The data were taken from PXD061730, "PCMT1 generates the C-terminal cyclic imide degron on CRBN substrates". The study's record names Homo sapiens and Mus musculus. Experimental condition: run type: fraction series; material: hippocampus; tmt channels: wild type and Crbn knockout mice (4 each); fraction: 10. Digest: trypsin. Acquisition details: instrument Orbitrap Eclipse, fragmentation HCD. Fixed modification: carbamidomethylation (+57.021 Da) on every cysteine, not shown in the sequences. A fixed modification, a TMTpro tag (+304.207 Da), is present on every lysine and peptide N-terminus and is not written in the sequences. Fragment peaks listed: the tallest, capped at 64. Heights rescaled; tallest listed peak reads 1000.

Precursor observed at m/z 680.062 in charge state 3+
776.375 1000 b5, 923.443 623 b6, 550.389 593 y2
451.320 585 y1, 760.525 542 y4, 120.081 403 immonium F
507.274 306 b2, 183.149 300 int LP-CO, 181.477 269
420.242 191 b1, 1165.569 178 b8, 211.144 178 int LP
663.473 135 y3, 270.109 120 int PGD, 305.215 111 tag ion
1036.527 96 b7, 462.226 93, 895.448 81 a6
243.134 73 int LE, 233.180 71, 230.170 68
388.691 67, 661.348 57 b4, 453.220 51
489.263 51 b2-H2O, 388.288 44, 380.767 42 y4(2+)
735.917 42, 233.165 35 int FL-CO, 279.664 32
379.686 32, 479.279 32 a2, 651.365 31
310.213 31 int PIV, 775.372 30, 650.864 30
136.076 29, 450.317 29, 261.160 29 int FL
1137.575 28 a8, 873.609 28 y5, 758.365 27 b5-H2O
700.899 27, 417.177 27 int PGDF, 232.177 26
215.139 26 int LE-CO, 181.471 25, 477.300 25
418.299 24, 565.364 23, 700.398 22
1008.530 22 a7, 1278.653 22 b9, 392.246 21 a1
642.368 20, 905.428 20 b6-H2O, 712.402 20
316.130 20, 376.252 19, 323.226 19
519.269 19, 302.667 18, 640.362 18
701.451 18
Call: DSPGDFLELPIVK
Estimated probability: 99%
Modifications: only the fixed ones
Molecular formula: C82[13C]14H154N16[15N]4O27
Theoretical neutral mass: 2037.1643 Da
Backbone bonds with an ion: 11 of 12
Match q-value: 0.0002
From protein: Nuclear pore complex protein Nup98-Nup96 (Nup98, Q6PFD9)
Residues: 1254-1266